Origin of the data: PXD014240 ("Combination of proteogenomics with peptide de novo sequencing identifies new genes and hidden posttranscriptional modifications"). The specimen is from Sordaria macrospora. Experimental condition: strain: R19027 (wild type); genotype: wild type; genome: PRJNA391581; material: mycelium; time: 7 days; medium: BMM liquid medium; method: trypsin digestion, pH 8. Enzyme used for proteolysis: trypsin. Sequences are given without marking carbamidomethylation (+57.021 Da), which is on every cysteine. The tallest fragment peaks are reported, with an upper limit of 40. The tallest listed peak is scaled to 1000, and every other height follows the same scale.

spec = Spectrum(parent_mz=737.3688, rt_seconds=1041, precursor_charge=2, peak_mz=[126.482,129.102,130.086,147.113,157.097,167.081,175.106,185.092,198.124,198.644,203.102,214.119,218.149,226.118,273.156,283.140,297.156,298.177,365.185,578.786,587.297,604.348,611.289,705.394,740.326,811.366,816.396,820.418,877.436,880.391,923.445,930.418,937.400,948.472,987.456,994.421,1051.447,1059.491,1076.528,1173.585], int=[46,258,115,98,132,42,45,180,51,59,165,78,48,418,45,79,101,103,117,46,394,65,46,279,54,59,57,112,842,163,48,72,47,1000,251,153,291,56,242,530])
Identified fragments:
129.102: a2
157.097: b2
167.081: SP-H2O internal
175.106: TT-CO internal
185.092: SP internal
198.124: PQ-CO internal
203.102: TT internal
214.119: b3
226.118: PQ internal
283.140: b4-H2O
297.156: PQA internal
578.786: y11-NH3++
587.297: y11++
604.348: y5
705.394: y6
820.418: y7
877.436: y8
948.472: y9
1059.491: y10-NH3
1076.528: y10
1173.585: y11
Proposed peptides:
1. VGGSPQAGDTTTNLR (0.99)
Precursor neutral mass: 1472.723 Da
Cleavage: one end was not made by the enzyme